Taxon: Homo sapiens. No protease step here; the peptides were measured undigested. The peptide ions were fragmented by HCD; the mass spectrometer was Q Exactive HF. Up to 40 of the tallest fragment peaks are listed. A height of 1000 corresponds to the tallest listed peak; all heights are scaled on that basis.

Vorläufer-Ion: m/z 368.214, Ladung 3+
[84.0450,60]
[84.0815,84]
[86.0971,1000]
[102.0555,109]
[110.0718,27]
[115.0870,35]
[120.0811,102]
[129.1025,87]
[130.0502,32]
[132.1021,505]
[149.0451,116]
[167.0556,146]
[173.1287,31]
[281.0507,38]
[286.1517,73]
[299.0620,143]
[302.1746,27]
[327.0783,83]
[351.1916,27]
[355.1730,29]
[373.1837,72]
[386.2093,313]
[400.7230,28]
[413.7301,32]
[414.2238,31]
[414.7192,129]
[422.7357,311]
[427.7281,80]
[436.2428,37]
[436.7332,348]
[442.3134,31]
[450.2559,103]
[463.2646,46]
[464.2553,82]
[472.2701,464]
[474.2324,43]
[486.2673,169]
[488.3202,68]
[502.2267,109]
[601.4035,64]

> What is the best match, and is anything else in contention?
RESELRTVL, very strong

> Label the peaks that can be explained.
132.1021 → y1
488.3202 → y4
601.4035 → y5
286.1517 → b2
373.1837 → b3
502.2267 → b4
386.2093 → b6(2+)
436.7332 → b7(2+)
486.2673 → b8(2+)
355.1730 → b3-H2O
427.7281 → b7-H2O(2+)
474.2324 → a4
84.0450 → E-H2O immonium
86.0971 → L/I immonium
102.0555 → E immonium

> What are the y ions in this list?
y1, y4 and y5.

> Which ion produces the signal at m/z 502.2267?
mz=502.2267; ion=b4; description=the first 4 residues (RESE), charge 1+

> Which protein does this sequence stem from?
Protein MMS22-like (MMS22L, Q6ZRQ5), residues 661 to 669.

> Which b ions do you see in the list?
b2, b3, b4, b6, b7 and b8.